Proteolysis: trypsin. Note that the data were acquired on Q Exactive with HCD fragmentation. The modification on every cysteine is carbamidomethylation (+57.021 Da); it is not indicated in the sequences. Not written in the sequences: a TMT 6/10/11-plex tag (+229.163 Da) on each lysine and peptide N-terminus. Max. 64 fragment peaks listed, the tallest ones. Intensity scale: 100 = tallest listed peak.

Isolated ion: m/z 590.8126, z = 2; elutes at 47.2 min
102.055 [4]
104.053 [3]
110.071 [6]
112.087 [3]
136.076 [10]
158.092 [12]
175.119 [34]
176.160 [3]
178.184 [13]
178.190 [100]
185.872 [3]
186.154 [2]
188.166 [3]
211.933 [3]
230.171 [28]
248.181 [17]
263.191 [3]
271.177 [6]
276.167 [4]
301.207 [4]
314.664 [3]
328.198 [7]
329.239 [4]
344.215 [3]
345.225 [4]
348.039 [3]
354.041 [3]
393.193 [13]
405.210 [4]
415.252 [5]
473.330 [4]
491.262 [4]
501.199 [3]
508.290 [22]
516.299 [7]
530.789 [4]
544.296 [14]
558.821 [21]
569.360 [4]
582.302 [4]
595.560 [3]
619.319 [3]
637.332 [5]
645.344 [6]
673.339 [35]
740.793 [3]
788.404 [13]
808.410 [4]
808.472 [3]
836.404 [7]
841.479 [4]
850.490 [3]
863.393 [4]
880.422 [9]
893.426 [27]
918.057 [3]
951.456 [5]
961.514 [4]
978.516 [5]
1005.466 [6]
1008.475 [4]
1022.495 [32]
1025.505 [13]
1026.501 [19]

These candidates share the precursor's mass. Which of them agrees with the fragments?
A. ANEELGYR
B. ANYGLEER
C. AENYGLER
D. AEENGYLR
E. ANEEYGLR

Best fit: E

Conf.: firm, 99%
Interpreted peaks: imm. E (102.055), imm. R-NH3 (112.087), imm. Y (136.076), y(1)-NH3 (158.092), y(1) (175.119), cleaved tag (230.171), y(2)-NH3 (271.177), b(1) (301.207), y(3)-NH3 (328.198), y(3) (345.225), b(2) (415.252), y(4)-NH3 (491.262), y(4) (508.290), a(3) (516.299), b(3) (544.296), p-NH3++ (582.302), y(5)-H2O (619.319), y(5) (637.332), a(4) (645.344), b(4) (673.339), a(5) (808.410), b(5) (836.404), y(7)-NH3 (863.393), y(7) (880.422), b(6) (893.426)